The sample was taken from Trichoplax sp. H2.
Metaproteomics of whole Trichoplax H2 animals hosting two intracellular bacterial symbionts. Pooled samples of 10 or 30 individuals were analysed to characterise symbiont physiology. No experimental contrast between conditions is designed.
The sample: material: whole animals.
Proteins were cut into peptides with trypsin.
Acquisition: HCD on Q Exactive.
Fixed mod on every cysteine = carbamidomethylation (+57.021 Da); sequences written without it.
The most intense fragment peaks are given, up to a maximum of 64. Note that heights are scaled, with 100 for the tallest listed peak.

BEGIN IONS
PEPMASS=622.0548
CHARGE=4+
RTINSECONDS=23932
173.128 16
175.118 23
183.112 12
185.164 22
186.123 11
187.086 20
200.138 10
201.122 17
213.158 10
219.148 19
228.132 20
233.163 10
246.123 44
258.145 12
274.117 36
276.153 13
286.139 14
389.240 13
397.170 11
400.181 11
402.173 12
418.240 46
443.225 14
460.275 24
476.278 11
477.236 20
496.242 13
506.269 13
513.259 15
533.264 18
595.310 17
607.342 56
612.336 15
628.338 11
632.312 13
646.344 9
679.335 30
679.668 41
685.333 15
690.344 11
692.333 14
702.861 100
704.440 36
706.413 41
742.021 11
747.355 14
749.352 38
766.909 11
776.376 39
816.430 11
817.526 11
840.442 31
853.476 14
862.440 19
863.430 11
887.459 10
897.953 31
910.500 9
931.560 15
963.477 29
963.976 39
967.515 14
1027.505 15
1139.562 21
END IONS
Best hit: SASWQMDFKPYRENVLDGSVR - almost certain
Modifications: none
Error: +1.8 ppm
Matched intensity: 36%
Bond coverage: 12 of 20
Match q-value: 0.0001
Residues the ladder does not order: S1-A2, S3-W4, P10-R12, E13-V15, G18-V20
Peak annotations:
175.118: y1
286.139: LDG internal
402.173: SWQ internal
418.240: y4
533.264: y5
628.338: y6-H2O
646.344: y6
685.333: y17^3
702.861: y12^2
749.352: b12^2
766.909: y13^2
776.376: y19^3
840.442: y14^2
897.953: y15^2
963.477: y16^2
963.976: y16^2 13C
1027.505: y17^2